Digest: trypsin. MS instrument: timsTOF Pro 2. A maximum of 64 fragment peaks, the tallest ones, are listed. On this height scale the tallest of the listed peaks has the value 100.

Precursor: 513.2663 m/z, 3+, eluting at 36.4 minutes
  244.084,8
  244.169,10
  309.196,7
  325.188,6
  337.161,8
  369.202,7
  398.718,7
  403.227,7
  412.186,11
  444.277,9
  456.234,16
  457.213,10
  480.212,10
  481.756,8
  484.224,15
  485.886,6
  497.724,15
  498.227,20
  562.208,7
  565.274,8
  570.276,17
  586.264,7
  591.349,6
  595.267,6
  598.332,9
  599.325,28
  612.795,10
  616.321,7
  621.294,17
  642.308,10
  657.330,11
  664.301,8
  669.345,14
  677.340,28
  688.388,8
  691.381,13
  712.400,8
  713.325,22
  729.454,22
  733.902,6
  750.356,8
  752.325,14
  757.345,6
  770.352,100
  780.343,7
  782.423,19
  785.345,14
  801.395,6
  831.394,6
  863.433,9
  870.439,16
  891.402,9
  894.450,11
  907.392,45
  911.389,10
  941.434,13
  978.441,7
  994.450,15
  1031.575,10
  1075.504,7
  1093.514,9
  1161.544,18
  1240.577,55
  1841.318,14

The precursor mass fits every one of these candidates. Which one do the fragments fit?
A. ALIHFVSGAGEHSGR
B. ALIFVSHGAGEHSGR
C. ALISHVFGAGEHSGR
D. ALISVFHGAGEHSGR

The answer is ALIFVSHGAGEHSGR, option B. b and y ions matched to peaks: 6 for A, 9 for B, 6 for C and 6 for D.

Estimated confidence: secure, 99%
Ion assignments: 456.234 -> y4; 642.308 -> y6; 713.325 -> y7; 770.352 -> y8; 994.450 -> y10; 497.724 -> y10^2; 1093.514 -> y11; 1240.577 -> y12; 677.340 -> y13^2; 1075.504 -> y11-H2O